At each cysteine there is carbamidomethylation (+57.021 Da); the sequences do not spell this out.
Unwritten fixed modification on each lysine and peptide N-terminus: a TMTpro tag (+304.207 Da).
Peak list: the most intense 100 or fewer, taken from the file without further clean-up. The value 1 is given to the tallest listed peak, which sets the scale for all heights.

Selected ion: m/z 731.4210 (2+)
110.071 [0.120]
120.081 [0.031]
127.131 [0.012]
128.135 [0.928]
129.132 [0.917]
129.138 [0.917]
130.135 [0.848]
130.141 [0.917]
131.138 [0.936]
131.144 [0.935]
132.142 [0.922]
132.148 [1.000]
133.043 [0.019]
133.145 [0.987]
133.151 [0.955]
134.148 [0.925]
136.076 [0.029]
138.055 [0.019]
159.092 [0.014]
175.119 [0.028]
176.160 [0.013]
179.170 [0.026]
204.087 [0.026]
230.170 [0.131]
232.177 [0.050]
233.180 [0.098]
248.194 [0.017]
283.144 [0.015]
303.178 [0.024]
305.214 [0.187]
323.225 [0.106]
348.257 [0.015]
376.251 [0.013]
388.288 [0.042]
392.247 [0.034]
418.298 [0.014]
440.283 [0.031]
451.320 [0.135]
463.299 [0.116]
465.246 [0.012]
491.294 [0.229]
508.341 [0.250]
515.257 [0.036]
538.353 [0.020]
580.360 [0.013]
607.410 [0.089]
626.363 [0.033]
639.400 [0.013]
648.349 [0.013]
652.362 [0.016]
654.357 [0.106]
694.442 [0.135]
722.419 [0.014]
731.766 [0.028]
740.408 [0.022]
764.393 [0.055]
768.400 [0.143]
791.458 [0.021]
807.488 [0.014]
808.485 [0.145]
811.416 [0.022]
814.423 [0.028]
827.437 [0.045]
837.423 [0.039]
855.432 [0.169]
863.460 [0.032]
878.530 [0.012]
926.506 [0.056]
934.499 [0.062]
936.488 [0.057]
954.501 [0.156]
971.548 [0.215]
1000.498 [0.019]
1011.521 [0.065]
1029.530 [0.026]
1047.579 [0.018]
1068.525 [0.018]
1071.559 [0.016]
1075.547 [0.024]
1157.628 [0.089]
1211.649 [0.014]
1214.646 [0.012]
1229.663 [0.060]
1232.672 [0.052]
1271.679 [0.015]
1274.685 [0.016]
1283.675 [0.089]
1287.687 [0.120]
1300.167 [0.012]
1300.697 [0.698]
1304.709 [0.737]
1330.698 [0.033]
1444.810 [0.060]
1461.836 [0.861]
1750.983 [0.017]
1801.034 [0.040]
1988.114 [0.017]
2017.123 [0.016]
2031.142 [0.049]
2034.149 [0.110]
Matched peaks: y1 = 451.320 | y2 = 508.341 | y3 = 607.410 | y4 = 694.442 | y5 = 808.485 | y6 = 971.548 | b1 = 491.294 | b2 = 654.357 | b3 = 768.400 | b4 = 855.432 | b5 = 954.501 | b6 = 1011.521 | y5-NH3 = 791.458 | b4-H2O = 837.423 | b5-H2O = 936.488 | a1 = 463.299 | a2 = 626.363 | a3 = 740.408 | a4 = 827.437 | a5 = 926.506 | prec-H2O++ = 722.419 | prec = 1461.836 | Imm-Y = 136.076 | Imm-W = 159.092 | intact tag = 305.214 | reporter ion = 127.131 | reporter ion = 128.135 | reporter ion = 129.132 | reporter ion = 129.138 | reporter ion = 130.135 | reporter ion = 130.141 | reporter ion = 131.138 | reporter ion = 131.144 | reporter ion = 132.142 | reporter ion = 132.148 | reporter ion = 133.145 | reporter ion = 133.151 | reporter ion = 134.148
Assignment: WYNSVGK
Reliability: almost certain, 99%
Modifications: only the fixed ones
Calculated monoisotopic mass: 1460.8273 Da
Precursor mass error: +0.1 ppm
Cleavages seen: 6 of 6
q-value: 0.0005
Source protein: Microfibrillar-associated protein 3-like (Mfap3l, Q6AYP2)
Position in protein: 80-86
Taxon: Rattus norvegicus
Observed mass: 1460.827 Da

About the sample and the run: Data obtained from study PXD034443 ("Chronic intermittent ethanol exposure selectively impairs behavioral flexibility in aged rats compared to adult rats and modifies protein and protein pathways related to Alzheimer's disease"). The origin of the sample is Rattus norvegicus. For digestion, trypsin was used. Spectrometer: Q Exactive HF.